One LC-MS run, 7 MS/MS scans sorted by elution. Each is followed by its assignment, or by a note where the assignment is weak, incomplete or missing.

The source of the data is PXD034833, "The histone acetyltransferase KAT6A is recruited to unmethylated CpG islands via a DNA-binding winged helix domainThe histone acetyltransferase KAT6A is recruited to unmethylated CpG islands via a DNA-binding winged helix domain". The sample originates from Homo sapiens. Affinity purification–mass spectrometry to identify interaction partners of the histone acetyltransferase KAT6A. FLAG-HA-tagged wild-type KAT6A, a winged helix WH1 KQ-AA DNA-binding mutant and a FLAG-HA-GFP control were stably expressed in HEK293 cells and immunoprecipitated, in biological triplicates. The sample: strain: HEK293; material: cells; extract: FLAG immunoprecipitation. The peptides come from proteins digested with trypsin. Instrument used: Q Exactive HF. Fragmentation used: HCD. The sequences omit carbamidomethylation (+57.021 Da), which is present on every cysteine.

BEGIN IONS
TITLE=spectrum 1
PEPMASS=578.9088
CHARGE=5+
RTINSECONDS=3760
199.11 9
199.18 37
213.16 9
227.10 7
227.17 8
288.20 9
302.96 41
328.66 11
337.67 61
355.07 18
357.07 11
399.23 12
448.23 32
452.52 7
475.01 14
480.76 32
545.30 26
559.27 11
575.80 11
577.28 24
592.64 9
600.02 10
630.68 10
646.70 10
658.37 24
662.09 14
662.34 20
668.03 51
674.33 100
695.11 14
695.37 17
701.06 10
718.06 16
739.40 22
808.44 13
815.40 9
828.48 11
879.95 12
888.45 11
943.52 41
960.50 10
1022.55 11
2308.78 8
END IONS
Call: LIQDHM[Oxidation]AKLQLNLRPVDVDPECLR isolated at M+1
Assignment confidence: probable, 85%
Modified residues: oxidation on M6
Molecular formula: C124H209N37O38S2
Share of listed intensity explained: 48%
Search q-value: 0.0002
Protein's organism: Homo sapiens
Residues whose order the peaks leave open: Q3-D17, L23-R24
Ion assignments: 288.20: y2 | 448.23: y3 | 577.28: y4 | 674.33: y5 | 337.67: y5++ | 888.45: y22+++ | 227.17: b2 | 668.03: b17+++ | 701.06: b18+++ | 739.40: b19+++ | 328.66: y5-H2O++ | 960.50: y16-NH3++ | 199.18: a2 | 199.11: internal-PE-CO | 227.10: internal-PE

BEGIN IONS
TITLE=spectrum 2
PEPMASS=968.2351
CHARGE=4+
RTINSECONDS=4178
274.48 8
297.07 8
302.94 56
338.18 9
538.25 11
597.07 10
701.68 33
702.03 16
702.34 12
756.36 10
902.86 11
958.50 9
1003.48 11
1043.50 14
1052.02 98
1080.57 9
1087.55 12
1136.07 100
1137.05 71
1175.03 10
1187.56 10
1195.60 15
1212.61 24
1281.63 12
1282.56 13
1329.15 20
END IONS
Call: QLVKAEAEAGAGSPTSTPAPPEALSSEMSELSARLEEK isolated at M+1
Assignment confidence: uncertain, 60%
Ion assignments: 1003.48: y18++ | 1052.02: y19++ | 701.68: y19+++ | 1087.55: y20++ | 1136.07: y21++ | 1329.15: y25++ | 1212.61: b13 | 702.34: y12-H2O++ | 1043.50: y19-NH3++ | 1195.60: b13-NH3

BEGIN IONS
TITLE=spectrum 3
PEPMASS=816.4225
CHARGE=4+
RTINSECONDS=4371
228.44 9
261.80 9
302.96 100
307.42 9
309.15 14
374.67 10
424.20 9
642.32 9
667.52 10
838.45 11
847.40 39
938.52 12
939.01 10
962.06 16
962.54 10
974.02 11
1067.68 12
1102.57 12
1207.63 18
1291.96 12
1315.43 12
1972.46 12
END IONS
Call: HRDHAMVPLEEAAQEYQEKLQVALGELR isolated at M+2
Assignment confidence: uncertain, 60%
Ion assignments: 838.45: y14++ | 1207.63: y21++ | 309.15: b5++ | 374.67: b6++ | 847.40: b7 | 424.20: b7++

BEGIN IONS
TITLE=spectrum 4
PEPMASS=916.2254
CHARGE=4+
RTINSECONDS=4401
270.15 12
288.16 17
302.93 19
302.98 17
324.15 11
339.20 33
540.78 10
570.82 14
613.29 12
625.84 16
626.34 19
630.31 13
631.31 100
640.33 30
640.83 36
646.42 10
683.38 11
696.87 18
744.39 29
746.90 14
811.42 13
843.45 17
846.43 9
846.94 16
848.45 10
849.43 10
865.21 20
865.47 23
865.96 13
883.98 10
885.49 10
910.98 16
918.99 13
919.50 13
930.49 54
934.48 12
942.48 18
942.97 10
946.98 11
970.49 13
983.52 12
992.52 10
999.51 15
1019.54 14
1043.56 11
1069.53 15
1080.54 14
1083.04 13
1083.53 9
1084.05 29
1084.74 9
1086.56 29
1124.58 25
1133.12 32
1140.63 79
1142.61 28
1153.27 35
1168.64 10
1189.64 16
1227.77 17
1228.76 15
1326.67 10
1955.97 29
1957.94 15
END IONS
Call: ATTENLLNLVDQEERSAAPEPIQPISVIPGSGGEK isolated at M+2
Assignment confidence: probable, 90%
Modified residues: none
Molecular formula: C157H259N43O57
Share of listed intensity explained: 39%
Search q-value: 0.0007
Protein's organism: Homo sapiens
Residues whose order the peaks leave open: A1-E4, N5-L6, L7-A17, P19-Q23, P29-K35
Ion assignments: 631.31: y7 | 744.39: y8 | 843.45: y9 | 930.49: y10 | 1043.56: y11 | 1140.63: y12 | 570.82: y12++ | 1086.56: y31+++ | 630.31: b6 | 942.97: b17++ | 1955.97: b18 | 625.84: y13-H2O++ | 626.34: y13-NH3++ | 613.29: b6-NH3 | 1083.04: b20-NH3++ | 324.15: internal-PEP | 339.20: internal-PIQ

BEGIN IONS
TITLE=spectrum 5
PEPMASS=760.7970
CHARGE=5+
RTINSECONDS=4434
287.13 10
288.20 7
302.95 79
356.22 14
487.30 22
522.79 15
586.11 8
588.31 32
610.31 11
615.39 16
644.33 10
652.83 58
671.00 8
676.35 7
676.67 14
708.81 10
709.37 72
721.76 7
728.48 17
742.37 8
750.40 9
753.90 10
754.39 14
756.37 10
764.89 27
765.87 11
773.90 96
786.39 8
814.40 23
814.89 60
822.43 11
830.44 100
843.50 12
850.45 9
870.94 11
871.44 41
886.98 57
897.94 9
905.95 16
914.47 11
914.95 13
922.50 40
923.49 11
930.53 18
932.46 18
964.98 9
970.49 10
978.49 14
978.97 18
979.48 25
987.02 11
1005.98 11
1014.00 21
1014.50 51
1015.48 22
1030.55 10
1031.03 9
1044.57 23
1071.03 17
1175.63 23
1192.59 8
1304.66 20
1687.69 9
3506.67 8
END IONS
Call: IVKPN[Deamidated]GEKPDEFESGISQALLELEMNSDLKAQLR
Assignment confidence: favoured, 80%
Other contenders: IVKPNGEKPDEFESGISQ[Deamidated]ALLELEMNSDLKAQLR - outside chance, 10%
Protein's organism: Homo sapiens
Ion assignments, assuming the first: 288.20: y2 | 487.30: y4 | 615.39: y5 | 728.48: y6 | 843.50: y7 | 930.53: y8 | 1044.57: y9 | 522.79: y9++ | 1175.63: y10 | 588.31: y10++ | 1304.66: y11 | 652.83: y11++ | 709.37: y12++ | 773.90: y13++ | 830.44: y14++ | 886.98: y15++ | 922.50: y16++ | 978.49: y26+++ | 786.39: b14++ | 814.89: b15++ | 871.44: b16++ | 914.95: b17++ | 610.31: b17+++ | 978.97: b18++ | 1014.50: b19++ | 676.67: b19+++ | 1071.03: b20++ | 644.33: y11-NH3++ | 764.89: y13-H2O++ | 850.45: b8-NH3 | 905.95: b17-H2O++ | 970.49: b18-NH3++ | 1005.98: b19-NH3++ | 287.13: internal-SQA | 356.22: internal-LLE | 979.48: b18++ isotope

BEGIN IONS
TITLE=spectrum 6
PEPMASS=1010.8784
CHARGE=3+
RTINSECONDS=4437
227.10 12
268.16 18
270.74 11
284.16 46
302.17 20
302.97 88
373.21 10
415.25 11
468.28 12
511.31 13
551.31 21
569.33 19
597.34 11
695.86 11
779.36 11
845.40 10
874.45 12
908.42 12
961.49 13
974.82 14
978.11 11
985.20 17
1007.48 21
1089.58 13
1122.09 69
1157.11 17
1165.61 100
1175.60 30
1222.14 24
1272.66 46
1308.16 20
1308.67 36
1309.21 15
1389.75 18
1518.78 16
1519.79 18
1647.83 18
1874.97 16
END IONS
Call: TSIIATISPASLNLEETLSTLEYAHRAK isolated at M+1
Assignment confidence: secure, 99%
Modified residues: none
Molecular formula: C133H221N35O45
Share of listed intensity explained: 65%
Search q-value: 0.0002
Protein's organism: Homo sapiens
Residues whose order the peaks leave open: T1-I3, P9-L12, N13-L14, T17-L18, S19-L21, Y23-A24, H25-K28
Ion assignments: 511.31: y4 | 373.21: y6++ | 874.45: y7 | 1175.60: y10 | 1389.75: y12 | 1518.78: y13 | 1647.83: y14 | 1874.97: y16 | 1122.09: y20++ | 1165.61: y21++ | 1222.14: y22++ | 1272.66: y23++ | 1308.16: y24++ | 302.17: b3 | 415.25: b4 | 1157.11: y21-NH3++ | 284.16: b3-H2O | 468.28: b5-H2O | 569.33: b6-H2O | 1308.67: y24++ isotope | 1519.79: y13 isotope

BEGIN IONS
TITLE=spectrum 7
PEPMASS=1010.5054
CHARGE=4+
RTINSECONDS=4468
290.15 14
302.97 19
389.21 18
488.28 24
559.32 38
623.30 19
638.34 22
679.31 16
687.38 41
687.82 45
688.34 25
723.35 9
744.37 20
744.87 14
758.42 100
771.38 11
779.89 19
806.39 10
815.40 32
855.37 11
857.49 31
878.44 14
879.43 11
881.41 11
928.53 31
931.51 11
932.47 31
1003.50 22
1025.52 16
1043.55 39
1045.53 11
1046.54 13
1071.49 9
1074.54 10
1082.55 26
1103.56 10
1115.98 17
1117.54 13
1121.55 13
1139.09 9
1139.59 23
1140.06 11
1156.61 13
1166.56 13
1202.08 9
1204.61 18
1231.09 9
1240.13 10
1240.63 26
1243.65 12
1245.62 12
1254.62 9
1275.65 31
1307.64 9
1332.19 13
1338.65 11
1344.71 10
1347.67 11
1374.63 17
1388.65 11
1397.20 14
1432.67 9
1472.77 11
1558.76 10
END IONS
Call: ALEAAHGPGQANQEIAAMIDTEFAKQTSLDAVAQAVVDR isolated at M+2
Assignment confidence: secure, 99%
Modified residues: none
Molecular formula: C172H278N50O60S
Share of listed intensity explained: 71%
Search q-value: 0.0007
Protein's organism: Homo sapiens
Residues whose order the peaks leave open: A1-Q10, D20-K25, D38-R39
Ion assignments: 290.15: y2 | 389.21: y3 | 488.28: y4 | 559.32: y5 | 687.38: y6 | 758.42: y7 | 857.49: y8 | 928.53: y9 | 1043.55: y10 | 1156.61: y11 | 1243.65: y12 | 1344.71: y13 | 1472.77: y14 | 1082.55: y20++ | 1139.09: y21++ | 1204.61: y22++ | 1240.13: y23++ | 1275.65: y24++ | 1332.19: y25++ | 932.47: b10 | 1003.50: b11 | 1117.54: b12 | 1245.62: b13 | 623.30: b13++ | 1374.63: b14 | 687.82: b14++ | 744.37: b15++ | 1558.76: b16 | 779.89: b16++ | 815.40: b17++ | 1139.59: y11-NH3 | 679.31: b14-NH3++ | 771.38: b16-NH3++ | 806.39: b17-H2O++ | 1338.65: b26-NH3++ | 1432.67: b28-NH3++ | 1240.63: y23++ isotope